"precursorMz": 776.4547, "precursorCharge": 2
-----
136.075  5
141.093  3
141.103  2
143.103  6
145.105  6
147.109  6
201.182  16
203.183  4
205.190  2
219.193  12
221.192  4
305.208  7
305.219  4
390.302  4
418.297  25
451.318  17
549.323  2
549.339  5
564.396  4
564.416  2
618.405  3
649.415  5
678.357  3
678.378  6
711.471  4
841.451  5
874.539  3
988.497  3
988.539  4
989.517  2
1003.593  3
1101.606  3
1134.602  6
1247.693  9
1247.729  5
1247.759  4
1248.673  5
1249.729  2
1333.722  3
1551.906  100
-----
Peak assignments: y1 +K(+304.21) 451.318, y2 +I 564.396, y3 +F 711.471, y4 +Y 874.539, y5 +E 1003.593, y6 +M 1134.602, b1 +(+304.21)-I 418.297, b2 +M 549.339, b3 +E 678.378, b4 +Y 841.451, b5 +F 988.497, b6 +I 1101.606, a1 390.302, p 1551.906, Imm-Y 136.075
Possible sequences:
* (+304.21)-IMEYFIK(+304.21): 0.99
Modifications: an iTRAQ 8-plex tag on the N-terminus and an iTRAQ 8-plex tag on K7 | Formula: C60[13C]14H118N14[15N]2O17S | Precursor mass error: -2.8 ppm | Matched intensity: 61% | Cleavages seen: 6 of 6 | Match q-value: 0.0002 | Neutral mass: 1550.895 Da | Residues whose order the peaks leave open: none

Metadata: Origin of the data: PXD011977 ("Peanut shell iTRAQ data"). Source organism: Arachis hypogaea. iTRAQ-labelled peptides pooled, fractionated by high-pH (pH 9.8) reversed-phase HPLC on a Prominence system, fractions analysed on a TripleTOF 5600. Peptides were produced with trypsin as the protease. Measured on TripleTOF 5600.